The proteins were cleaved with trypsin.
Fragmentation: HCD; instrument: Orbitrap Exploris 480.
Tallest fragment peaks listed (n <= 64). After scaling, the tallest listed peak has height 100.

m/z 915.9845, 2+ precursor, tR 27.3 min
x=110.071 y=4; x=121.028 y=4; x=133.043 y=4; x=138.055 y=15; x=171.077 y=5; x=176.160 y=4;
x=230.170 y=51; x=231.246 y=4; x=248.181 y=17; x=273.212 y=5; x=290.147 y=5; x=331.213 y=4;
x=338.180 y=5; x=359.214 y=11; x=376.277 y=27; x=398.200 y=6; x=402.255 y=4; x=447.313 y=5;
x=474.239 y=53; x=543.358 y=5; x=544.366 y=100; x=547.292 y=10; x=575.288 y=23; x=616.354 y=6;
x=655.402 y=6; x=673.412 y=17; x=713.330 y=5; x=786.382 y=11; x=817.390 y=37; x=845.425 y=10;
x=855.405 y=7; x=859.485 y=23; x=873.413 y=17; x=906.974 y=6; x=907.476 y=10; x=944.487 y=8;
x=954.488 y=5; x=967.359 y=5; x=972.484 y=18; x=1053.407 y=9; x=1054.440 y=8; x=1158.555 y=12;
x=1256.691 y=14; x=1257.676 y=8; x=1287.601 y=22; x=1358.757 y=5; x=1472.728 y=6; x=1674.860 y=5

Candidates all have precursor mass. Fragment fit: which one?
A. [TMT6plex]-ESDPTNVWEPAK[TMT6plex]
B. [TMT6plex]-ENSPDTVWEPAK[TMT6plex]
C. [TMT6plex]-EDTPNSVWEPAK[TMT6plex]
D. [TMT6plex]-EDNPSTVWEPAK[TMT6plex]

C ([TMT6plex]-EDTPNSVWEPAK[TMT6plex]). Ion types: b and y; matched: 10 for A, 10 for B, 14 for C and 11 for D.

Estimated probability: 99%
Assigned peaks: 230.170 intact tag, 331.213 a1, 359.214 b1, 376.277 y1, 398.200 int. PNSV, 447.313 y2, 474.239 b2, 544.366 y3, 547.292 a3, 575.288 b3, 655.402 y4-H2O, 673.412 y4, 713.330 int. PNSVWE, 786.382 b5, 845.425 a6, 855.405 b6-H2O, 859.485 y5, 873.413 b6, 906.974 precursor-H2O 2+, 907.476 precursor-NH3 2+, 944.487 a7, 954.488 b7-H2O, 972.484 b7, 1158.555 b8, 1256.691 y9, 1287.601 b9